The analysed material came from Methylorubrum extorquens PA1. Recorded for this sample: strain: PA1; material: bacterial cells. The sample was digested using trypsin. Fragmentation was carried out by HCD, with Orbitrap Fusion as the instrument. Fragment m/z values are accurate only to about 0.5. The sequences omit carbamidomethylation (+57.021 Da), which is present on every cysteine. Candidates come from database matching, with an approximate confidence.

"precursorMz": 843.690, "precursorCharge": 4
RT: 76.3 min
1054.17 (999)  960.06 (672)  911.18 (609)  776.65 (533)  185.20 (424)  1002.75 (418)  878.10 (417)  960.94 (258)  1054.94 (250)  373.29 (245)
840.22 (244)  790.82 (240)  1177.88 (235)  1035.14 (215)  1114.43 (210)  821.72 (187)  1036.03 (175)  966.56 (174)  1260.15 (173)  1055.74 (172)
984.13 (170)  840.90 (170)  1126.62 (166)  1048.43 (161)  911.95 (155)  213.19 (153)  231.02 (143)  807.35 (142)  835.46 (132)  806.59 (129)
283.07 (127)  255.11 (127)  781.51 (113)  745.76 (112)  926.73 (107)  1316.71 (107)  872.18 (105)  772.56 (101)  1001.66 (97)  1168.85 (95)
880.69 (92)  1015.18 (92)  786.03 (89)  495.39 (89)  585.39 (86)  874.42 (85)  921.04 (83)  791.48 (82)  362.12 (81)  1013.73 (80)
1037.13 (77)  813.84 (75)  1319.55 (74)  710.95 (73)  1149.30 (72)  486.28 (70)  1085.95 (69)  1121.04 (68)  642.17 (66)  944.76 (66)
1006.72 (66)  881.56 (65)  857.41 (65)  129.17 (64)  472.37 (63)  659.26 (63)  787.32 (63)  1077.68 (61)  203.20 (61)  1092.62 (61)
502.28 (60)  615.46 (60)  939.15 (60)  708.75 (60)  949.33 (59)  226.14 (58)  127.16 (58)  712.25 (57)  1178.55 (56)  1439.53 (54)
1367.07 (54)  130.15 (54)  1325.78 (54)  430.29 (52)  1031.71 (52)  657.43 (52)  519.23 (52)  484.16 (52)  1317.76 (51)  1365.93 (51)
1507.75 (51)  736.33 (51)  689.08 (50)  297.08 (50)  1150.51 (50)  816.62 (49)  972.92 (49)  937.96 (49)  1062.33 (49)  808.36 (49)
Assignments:
y8: 806.59
y16 2+: 816.62
y18 2+ +AG: 880.69
y19 2+ +D: 937.96
y20 2+ +G: 966.56
y24 3+: 786.03
y25 3+ +Y: 840.22
y26 3+ +I: 878.10
y27 2+ +V: 1365.93
y27 3+: 911.18
y28 2+ +F: 1439.53
y28 3+: 960.06
y30 3+ +GA: 1002.75
y32 3+ +GP: 1054.17
b2 +VI: 213.19
b6: 495.39
b7 +F: 642.17
b23 2+: 1121.04
y1-H2O: 129.17
a2: 185.20
y21 2+ or y31 3+: 1035.14
Plausible peptides:
#1 VIGPGAFVIYQGTHGDAGASRADVILPGAAYAEK (99%)
Molecular formula: C152H235N41O46
Matched intensity: 39%
Measured neutral mass: 3370.731 Da